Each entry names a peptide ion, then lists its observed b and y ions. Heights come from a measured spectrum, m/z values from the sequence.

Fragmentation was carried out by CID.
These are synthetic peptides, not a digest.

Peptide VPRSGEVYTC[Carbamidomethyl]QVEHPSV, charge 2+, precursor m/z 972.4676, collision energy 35
```text
    302.171|5 <y3>
    353.230|1 <b3>
    439.230|3 <y4>
    497.283|2 <b5>
    568.273|4 <y5>
    626.326|10 <b6>
    667.341|2 <y6>
    688.835|2 <b12²⁺>
    724.330|2 <y12²⁺>
    725.394|8 <b7>
    753.356|6 <b13²⁺>
    795.400|1 <y7>
    821.886|100 <b14²⁺>
    870.412|10 <b15²⁺>
    874.407|10 <y15²⁺>
    888.457|7 <b8>
    913.928|16 <b16²⁺>
    922.933|25 <y16²⁺>
    955.430|13 <y8>
    989.505|3 <b9>
    1056.478|5 <y9>
    1149.536|4 <b10>
    1219.541|6 <y10>
    1277.594|6 <b11>
    1318.610|3 <y11>
    1376.663|17 <b12>
    1504.674|1 <y13>
    1505.705|42 <b13>
    1591.706|3 <y14>
    1642.764|30 <b14>
```

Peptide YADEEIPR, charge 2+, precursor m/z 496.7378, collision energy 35
```text
    175.119|4 <y1>
    235.108|32 <b2>
    272.172|53 <y2>
    350.135|14 <b3>
    379.688|7 <y6²⁺>
    385.256|24 <y3>
    479.177|21 <b4>
    514.298|25 <y4>
    608.220|12 <b5>
    643.341|18 <y5>
    721.304|28 <b6>
    758.368|100 <y6>
    829.405|12 <y7>
```

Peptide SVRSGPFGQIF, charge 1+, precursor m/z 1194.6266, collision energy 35
```text
    343.209|7 <b3>
    430.241|18 <b4>
    487.262|14 <b5>
    708.372|23 <y6>
    731.383|9 <b7>
    765.393|11 <y7>
    788.405|18 <b8>
    852.425|9 <y8>
    916.464|57 <b9>
    1008.526|20 <y9>
    1029.548|100 <b10>
    1107.595|9 <y10>
```

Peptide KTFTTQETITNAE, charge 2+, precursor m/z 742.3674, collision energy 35
```text
    333.140|2 <y3>
    377.218|5 <b3>
    434.188|25 <y4>
    478.266|11 <b4>
    525.777|2 <b9²⁺>
    547.272|5 <y5>
    576.301|2 <b10²⁺>
    579.314|11 <b5>
    633.322|9 <b11²⁺>
    648.320|25 <y6>
    668.841|88 <b12²⁺>
    707.372|20 <b6>
    777.362|7 <y7>
    836.415|39 <b7>
    905.421|7 <y8>
    937.463|11 <b8>
    1006.469|7 <y9>
    1050.547|100 <b9>
    1107.516|16 <y10>
    1151.594|7 <b10>
    1254.585|2 <y11>
    1265.637|5 <b11>
```

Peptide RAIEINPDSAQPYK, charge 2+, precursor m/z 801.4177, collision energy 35
```text
    310.176|4 <y2>
    407.229|35 <y3>
    470.272|8 <b4>
    498.759|4 <b9²⁺>
    534.278|1 <b10²⁺>
    535.287|1 <y4>
    583.356|8 <b5>
    606.325|2 <y5>
    646.833|3 <b12²⁺>
    693.357|30 <y6>
    697.399|26 <b6>
    728.365|2 <b13²⁺>
    905.436|12 <y8>
    909.479|45 <b8>
    996.511|6 <b9>
    1019.479|5 <y9>
    1067.548|14 <b10>
    1132.563|6 <y10>
    1195.607|100 <b11>
    1261.606|1 <y11>
    1445.727|2 <y13>
    1455.723|7 <b13>
```